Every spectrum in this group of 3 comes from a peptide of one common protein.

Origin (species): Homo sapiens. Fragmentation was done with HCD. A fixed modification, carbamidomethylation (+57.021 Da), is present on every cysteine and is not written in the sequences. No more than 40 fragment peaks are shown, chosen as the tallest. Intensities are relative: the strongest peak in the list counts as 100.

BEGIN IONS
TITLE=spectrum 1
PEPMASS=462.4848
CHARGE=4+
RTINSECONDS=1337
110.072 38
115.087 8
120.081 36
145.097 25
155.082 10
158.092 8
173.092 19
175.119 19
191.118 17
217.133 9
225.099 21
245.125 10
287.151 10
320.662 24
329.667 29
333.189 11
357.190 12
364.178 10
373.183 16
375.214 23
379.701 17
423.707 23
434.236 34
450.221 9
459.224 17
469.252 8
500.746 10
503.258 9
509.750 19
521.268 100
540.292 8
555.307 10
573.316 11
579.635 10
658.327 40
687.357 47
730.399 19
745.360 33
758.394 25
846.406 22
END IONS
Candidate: AFRPTNAATATSHSTASR
Probability: 0.99
Alternatives: -
Assigned peaks: 175.119 y1, 333.189 y3, 434.236 y4, 521.268 y5, 658.327 y6, 329.667 y6^2, 745.360 y7, 373.183 y7^2, 846.406 y8, 423.707 y8^2, 459.224 y9^2, 509.750 y10^2, 375.214 b3, 573.316 b5, 687.357 b6, 758.394 b7, 379.701 b7^2, 158.092 y1-NH3, 245.125 y2-NH3, 503.258 y5-H2O, 320.662 y6-H2O^2, 364.178 y7-H2O^2, 450.221 y9-H2O^2, 500.746 y10-H2O^2, 555.307 b5-H2O, 191.118 a2, 730.399 a7, 145.097 int(AT-CO), 155.082 int(AT-H2O), 173.092 int(AT), 225.099 int(SH), 469.252 int(RPTN), 110.072 immonium H, 120.081 immonium F

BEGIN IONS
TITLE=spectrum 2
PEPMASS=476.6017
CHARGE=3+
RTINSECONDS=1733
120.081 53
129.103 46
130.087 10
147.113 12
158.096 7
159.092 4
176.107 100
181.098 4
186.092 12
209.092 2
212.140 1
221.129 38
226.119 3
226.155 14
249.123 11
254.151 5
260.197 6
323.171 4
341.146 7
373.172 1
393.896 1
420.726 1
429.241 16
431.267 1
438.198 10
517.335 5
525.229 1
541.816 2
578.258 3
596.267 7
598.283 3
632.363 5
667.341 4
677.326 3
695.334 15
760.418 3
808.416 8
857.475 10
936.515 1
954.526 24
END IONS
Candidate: FTPKPPQDSAVIK
Probability: 0.99
Alternatives: -
Assigned peaks: 147.113 y1, 260.197 y2, 517.335 y5, 632.363 y6, 760.418 y7, 857.475 y8, 429.241 y8^2, 954.526 y9, 541.816 y10^2, 393.896 y11^3, 249.123 b2, 129.103 y1-H2O, 130.087 y1-NH3, 420.726 y8-NH3^2, 936.515 y9-H2O, 221.129 a2, 226.119 int(PQ), 226.155 int(PK), 323.171 int(PPQ), 341.146 int(PQD), 373.172 int(DSAV), 438.198 int(PPQD), 525.229 int(PPQDS), 596.267 int(PPQDSA), 598.283 int(PQDSAV), 120.081 immonium F

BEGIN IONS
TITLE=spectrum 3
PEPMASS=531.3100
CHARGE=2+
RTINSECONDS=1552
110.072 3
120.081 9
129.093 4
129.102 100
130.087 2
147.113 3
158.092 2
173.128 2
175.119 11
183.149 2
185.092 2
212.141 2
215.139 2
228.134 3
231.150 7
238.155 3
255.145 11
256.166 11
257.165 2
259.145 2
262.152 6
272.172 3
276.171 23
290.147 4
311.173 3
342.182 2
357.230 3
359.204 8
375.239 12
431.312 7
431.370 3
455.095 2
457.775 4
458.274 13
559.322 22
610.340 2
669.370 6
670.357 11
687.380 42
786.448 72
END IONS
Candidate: FKVQTVSPR
Probability: 0.99
Alternatives: -
Assigned peaks: 175.119 y1, 272.172 y2, 359.204 y3, 458.274 y4, 559.322 y5, 687.380 y6, 786.448 y7, 457.775 y8^2, 276.171 b2, 375.239 b3, 158.092 y1-NH3, 255.145 y2-NH3, 669.370 y6-H2O, 670.357 y6-NH3, 259.145 b2-NH3, 357.230 b3-H2O, 185.092 int(SP), 228.134 int(VQ), 120.081 immonium F

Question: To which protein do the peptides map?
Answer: Pleckstrin homology domain-containing family A member 1 (PLEKHA1, Q9HB21).

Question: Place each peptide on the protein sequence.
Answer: FTPKPPQDSAVIK (182-194), AFRPTNAATATSHSTASR (312-329), FKVQTVSPR (356-364).

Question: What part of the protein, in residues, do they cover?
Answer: 40 of 404 residues; coverage 10%.